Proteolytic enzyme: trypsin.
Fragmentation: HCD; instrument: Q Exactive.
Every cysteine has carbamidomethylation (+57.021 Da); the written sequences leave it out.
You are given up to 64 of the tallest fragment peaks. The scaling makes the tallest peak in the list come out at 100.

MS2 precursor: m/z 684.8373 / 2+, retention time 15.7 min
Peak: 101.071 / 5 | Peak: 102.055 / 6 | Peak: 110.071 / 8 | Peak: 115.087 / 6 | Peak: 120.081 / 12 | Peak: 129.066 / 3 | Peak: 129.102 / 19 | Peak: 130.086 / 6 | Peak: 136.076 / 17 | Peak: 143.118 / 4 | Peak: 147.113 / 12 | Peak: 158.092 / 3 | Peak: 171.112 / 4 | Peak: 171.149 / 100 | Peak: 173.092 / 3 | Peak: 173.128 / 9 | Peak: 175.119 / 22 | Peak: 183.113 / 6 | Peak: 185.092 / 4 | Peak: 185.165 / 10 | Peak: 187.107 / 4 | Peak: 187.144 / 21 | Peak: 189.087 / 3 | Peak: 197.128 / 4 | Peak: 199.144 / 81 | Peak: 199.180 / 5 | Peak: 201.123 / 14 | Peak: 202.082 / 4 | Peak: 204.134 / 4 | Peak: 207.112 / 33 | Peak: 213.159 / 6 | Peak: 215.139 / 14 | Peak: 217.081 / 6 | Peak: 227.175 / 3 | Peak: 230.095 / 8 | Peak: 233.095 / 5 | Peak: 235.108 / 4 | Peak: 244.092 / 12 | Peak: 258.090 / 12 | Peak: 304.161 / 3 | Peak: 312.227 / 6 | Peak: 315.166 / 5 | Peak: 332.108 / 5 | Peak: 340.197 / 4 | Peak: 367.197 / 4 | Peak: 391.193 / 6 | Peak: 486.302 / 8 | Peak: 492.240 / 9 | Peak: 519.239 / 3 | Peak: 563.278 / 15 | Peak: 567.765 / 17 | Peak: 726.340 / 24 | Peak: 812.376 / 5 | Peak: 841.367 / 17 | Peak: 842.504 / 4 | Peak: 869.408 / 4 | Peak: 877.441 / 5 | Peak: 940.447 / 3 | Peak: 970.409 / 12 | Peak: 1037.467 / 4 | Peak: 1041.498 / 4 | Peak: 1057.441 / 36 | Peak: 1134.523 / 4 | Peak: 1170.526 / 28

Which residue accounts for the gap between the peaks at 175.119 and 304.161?
Spacing 129.042 -> glutamate (E), residue mass 129.043.

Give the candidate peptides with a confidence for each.
VVLSEDYATSER - almost certain, 99%

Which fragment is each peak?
{"E immonium": 102.055, "Y immonium": 136.076, "y1-NH3": 158.092, "a2": 171.149, "int. AT": 173.092, "int. LS-CO": 173.128, "y1": 175.119, "int. LS-H2O": 183.113, "int. VL-CO": 185.165, "int. TS": 189.087, "b2": 199.144, "int. LS": 201.123, "int. YA-CO": 207.112, "int. VL": 213.159, "int. SE": 217.081, "int. YA": 235.108, "y2": 304.161, "b3": 312.227, "int. SED": 332.108, "y3": 391.193, "y4": 492.240, "y5": 563.278, "y6": 726.340, "y7": 841.367, "y8": 970.409, "y9": 1057.441, "y10": 1170.526}

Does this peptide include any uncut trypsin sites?
The peptide contains none.

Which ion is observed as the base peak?
Ion a2 is the peak at m/z 171.149: the first 2 residues (VV), charge 1+, minus CO.

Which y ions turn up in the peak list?
y1, y2, y3, y4, y5, y6, y7, y8, y9 and y10.

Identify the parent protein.
Phosphoglucomutase (KSV97_02600, A0AAW4MSB0, Catenibacterium mitsuokai), residues 484 to 495.